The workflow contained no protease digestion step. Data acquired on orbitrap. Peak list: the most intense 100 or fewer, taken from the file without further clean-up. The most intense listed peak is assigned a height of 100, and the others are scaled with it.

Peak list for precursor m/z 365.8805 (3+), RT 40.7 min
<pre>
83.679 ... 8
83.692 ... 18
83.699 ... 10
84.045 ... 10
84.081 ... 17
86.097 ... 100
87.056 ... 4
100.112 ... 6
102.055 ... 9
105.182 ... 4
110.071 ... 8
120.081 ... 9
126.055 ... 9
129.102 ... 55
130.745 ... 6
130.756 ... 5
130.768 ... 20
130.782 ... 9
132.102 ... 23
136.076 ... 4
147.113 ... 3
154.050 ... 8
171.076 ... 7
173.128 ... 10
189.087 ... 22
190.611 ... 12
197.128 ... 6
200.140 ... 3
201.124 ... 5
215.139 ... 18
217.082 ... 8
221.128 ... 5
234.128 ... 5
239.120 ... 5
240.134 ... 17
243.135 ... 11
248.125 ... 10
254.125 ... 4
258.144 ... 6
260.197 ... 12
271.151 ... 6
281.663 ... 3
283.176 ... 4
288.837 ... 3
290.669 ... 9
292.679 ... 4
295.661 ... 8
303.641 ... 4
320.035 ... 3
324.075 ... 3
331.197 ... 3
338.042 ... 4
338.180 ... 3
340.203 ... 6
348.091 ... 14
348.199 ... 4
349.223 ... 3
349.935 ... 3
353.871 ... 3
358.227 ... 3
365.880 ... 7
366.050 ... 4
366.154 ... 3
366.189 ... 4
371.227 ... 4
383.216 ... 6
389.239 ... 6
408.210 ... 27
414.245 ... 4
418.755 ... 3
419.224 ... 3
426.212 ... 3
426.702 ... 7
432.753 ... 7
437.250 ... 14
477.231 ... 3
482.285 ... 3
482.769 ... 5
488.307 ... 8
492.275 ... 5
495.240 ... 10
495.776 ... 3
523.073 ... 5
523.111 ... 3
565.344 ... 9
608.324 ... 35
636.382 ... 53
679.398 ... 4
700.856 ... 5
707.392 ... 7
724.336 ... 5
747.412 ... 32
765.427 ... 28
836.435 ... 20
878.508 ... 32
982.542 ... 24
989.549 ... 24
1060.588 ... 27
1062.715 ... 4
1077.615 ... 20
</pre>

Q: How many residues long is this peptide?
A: A total of 9 residues.

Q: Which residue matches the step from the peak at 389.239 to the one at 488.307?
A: Gap: 99.068 | Match: valine (V) | Residue mass: 99.068

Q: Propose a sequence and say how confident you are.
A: NRHSLVEKL
Confidence in the match: 0.99

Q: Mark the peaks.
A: imm. E-H2O (84.045); imm. K-NH3 (84.081); imm. L/I (86.097); a1 (87.056); imm. E (102.055); imm. H (110.071); y1 (132.102); b4-H2O(2+) (239.120); b4(2+) (248.125); b2-NH3 (254.125); y2 (260.197); b2 (271.151); b5-H2O(2+) (295.661); precursor(3+) (365.880); y3-H2O (371.227); y3 (389.239); b3 (408.210); b4-H2O (477.231); y8-H2O(2+) (482.285); b8(2+) (482.769); y4 (488.307); b4 (495.240); b5 (608.324); a6 (679.398); b6 (707.392); b7 (836.435)
Further peaks fit a co-eluting peptide: SEIEAKVRY/3 at m/z 365.53, with b2 (217.082); y2 (338.180); y3 (437.250); y4 (565.344); y5 (636.382); y6 (765.427); y7 (878.508)